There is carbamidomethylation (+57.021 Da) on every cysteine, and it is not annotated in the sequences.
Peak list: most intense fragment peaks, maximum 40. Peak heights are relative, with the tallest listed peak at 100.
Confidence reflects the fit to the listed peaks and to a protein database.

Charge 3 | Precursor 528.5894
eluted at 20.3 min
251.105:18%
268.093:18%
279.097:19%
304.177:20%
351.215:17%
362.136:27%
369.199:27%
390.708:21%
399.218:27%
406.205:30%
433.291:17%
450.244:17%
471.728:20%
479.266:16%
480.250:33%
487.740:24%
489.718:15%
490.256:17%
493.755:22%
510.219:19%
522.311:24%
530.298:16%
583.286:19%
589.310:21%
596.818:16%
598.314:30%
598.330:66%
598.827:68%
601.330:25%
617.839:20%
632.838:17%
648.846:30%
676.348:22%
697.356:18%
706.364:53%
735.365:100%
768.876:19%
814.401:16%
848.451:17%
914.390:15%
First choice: GDDTPLHLAASHGHR
Match probability: 0.90
Mods: none
Chemical formula: C66H102N24O22
Monoisotopic mass: 1582.7601 Da
Mass error: -8.6 ppm
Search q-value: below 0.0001
Protein's organism: Homo sapiens
Observed mass: 1582.746 Da
Stretches of unproven order: G1-D2, P5-H7, A9-H12, G13-R15
Peak annotations:
| m/z | ion |
|---|---|
| 735.365 | y7 |
| 598.827 | y11²⁺ isotope |
| 598.330 | y11²⁺ |
| 706.364 | y13²⁺ |
| 648.846 | y12²⁺ |
| 369.199 | y3 |
| 697.356 | y13-H2O²⁺ |
| 848.451 | y8 |

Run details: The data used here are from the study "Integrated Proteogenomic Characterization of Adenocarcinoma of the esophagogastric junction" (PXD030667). The biological source of the sample is Homo sapiens. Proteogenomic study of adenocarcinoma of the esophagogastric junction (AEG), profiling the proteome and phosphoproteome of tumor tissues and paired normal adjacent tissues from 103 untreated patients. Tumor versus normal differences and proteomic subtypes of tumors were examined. Tissue ground in liquid nitrogen, Triton X-100 lysis, TCA precipitation, trypsin digestion; IMAC phosphopeptide enrichment for phosphoproteome; nanoElute nanoLC on 25 cm C18 column, timsTOF Pro in PASEF mode. Protein cleavage by trypsin.